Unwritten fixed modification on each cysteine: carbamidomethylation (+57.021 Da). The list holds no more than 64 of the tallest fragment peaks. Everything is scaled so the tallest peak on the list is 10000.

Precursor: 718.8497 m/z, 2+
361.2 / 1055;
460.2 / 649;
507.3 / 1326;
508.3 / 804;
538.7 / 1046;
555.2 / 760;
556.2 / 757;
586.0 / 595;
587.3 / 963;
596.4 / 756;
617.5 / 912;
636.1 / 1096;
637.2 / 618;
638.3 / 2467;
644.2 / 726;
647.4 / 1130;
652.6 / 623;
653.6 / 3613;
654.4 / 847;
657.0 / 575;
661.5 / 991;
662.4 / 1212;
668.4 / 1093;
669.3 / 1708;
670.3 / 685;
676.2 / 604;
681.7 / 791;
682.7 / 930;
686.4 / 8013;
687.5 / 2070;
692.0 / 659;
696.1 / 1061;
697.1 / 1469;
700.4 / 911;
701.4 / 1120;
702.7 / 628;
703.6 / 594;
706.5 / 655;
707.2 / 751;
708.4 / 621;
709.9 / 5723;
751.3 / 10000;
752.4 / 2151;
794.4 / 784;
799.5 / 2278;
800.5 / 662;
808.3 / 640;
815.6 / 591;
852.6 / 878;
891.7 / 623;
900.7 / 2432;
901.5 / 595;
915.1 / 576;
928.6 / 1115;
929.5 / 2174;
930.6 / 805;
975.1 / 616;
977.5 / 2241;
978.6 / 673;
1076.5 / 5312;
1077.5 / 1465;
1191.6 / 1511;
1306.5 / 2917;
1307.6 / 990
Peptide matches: {"APQPDELPEVDNL": "99%"}
Formula: C62H97N15O24; Calculated mass: 1435.6831 Da; Share of listed intensity explained: 53%; Source protein: Monocyte differentiation antigen CD14 (CD14, P08571); Protein positions: 312-324; Measured neutral mass: 1435.685 Da; Termini: one end was not made by the enzyme; Order not shown by the fragments: A1-D5, P8-E9, N12-L13
Assignments:
361.2: y3
460.2: y4
638.3: b6
668.4: y6-H2O
669.3: y6-NH3
670.3: y6-NH3+i
686.4: y6
687.5: y6+i
709.9: prec-H2O²⁺
751.3: b7
752.4: b7+i
799.5: y7
800.5: y7+i
928.6: y8
977.5: b9
978.6: b9+i
1076.5: b10
1077.5: b10+i
1191.6: b11

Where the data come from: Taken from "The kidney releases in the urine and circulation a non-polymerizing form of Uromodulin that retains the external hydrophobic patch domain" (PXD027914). Taxon: Homo sapiens. Conditions of this sample: method: Orbitrap Fusion Lumos, chymotrypsin digest, CID. The digestion used chymotrypsin. Precursor fragmentation: CID. Fragments were measured at unit resolution, so match them within 0.5 m/z.